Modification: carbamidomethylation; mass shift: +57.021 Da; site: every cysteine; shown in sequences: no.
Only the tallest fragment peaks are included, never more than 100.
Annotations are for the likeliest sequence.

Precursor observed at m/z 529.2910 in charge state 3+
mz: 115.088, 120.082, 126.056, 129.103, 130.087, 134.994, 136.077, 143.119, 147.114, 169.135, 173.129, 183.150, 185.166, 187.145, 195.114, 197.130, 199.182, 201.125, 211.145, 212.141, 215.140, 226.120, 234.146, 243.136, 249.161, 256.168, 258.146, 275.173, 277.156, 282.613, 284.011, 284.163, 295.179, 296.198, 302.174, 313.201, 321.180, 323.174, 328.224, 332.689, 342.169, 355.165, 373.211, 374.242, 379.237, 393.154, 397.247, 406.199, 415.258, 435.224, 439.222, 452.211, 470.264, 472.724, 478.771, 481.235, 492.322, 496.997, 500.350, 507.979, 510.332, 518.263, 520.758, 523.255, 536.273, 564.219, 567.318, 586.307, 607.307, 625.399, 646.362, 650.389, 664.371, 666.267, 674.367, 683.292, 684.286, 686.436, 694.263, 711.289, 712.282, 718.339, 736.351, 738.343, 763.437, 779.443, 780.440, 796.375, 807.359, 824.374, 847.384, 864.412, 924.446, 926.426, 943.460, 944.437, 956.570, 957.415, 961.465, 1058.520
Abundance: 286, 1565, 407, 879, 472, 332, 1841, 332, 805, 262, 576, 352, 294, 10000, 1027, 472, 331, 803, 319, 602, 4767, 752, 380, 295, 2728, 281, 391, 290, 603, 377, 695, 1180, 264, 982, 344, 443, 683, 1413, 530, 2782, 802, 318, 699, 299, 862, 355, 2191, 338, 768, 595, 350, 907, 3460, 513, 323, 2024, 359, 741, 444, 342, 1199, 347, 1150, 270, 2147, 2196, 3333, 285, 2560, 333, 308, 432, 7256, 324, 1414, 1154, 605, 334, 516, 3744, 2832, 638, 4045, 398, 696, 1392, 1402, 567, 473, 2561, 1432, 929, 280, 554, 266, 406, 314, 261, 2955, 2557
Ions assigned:
- y1, 147.114
- y2, 234.146
- y3, 321.180
- y4, 435.224
- y5, 536.273
- y6, 607.307
- y7, 736.351
- y8, 864.412
- y9, 961.465
- y9 2+, 481.235
- y10, 1058.520
- y11 2+, 586.307
- b2, 215.140
- b3, 328.224
- b4, 415.258
- b6, 625.399
- y1-H2O, 129.103
- y1-NH3, 130.087
- y5-H2O, 518.263
- y7-H2O, 718.339
- y8-NH3, 847.384
- y9-H2O, 943.460
- y9-NH3, 944.437
- y9-NH3 2+, 472.724
- y10-H2O 2+, 520.758
- b2-H2O, 197.130
- b4-H2O, 397.247
- b5-H2O, 510.332
- a2, 187.145
- internal PPQ, 323.174
- internal PQE, 355.165
- internal PPQEA, 523.255
ID: TLISLPPQEATNSSK (99%)
Monoisotopic mass: 1584.8359 Da | Intensity explained: 43% | Bond coverage: 13 of 14 | Order not shown by the fragments: T1-L2

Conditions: Source species: Homo sapiens. Enzyme: trypsin. Fragmentation was carried out by HCD.